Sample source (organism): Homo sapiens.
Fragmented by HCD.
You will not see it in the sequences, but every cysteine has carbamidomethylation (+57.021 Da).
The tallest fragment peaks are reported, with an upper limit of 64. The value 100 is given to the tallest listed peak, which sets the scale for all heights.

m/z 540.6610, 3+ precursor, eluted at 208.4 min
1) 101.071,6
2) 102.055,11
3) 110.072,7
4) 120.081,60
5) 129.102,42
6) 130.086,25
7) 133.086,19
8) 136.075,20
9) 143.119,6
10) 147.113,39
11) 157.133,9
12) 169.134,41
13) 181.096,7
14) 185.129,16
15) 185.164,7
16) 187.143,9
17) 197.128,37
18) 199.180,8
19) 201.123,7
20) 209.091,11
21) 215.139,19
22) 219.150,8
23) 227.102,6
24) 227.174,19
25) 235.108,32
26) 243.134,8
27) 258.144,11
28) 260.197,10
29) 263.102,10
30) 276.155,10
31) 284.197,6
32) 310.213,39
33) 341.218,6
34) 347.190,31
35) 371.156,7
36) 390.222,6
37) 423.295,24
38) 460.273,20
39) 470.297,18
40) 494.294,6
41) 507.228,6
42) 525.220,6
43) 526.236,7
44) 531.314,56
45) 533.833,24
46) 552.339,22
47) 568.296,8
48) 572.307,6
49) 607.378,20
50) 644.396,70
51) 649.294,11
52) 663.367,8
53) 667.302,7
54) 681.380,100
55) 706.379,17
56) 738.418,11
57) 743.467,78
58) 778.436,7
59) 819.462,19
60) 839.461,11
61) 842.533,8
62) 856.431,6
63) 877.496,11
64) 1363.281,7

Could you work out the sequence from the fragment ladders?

The precursor at m/z 540.6610 with charge 3+ has a neutral mass of 1618.961 Da.

The y series is read from the C-terminus and starts from water plus a proton (19.018):
y1 147.113: +128.095 = K
y2 276.155: +129.042 = E
y3 347.190: +71.035 = A
y4 460.273: +113.083 = L/I
y5 531.314: +71.041 = A
y6 644.396: +113.082 = L/I
y7 743.467: +99.071 = V
y8 842.533: +99.066 = V
Going from the last y ion to the whole peptide (MH+): 777.44 = an open gap

Take a proton (1.007) as the start and read the b series from the N-terminus:
b2 197.128: +196.121 = a gap, perhaps P + V
b3 310.213: +113.085 = L/I
b4 423.295: +113.082 = L/I
b5 552.339: +129.044 = E
b6 681.380: +129.041 = E
b7 778.436: +97.056 = P
b8 877.496: +99.060 = V

Partial sequence: (196.121 Da)LLEEPVVLALAEK. Any L could be I.

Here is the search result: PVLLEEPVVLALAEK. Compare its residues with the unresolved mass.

196.121 = PV (calculated 196.121)
Calculated mass 1618.955 Da; observed 1618.961 Da.

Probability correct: 99%
Fragment annotation:
681.380	b6
743.467	y7
644.396	y6
531.314	y5
129.102	y1-H2O
169.134	a2
310.213	b3
147.113	y1
197.128	b2
347.190	y3
130.086	y1-NH3
423.295	b4
552.339	b5
460.273	y4
227.174	int(LL)
215.139	int(LE-CO)
470.297	y9^2
185.129	int(LA)
209.091	int(EP-H2O)
102.055	immonium E
877.496	b8
258.144	y2-H2O
276.155	y2
157.133	int(LA-CO)
663.367	b6-H2O
842.533	y8
243.134	int(LE)
199.180	int(LL-CO)
778.436	b7
227.102	int(EP)
284.197	int(VLA)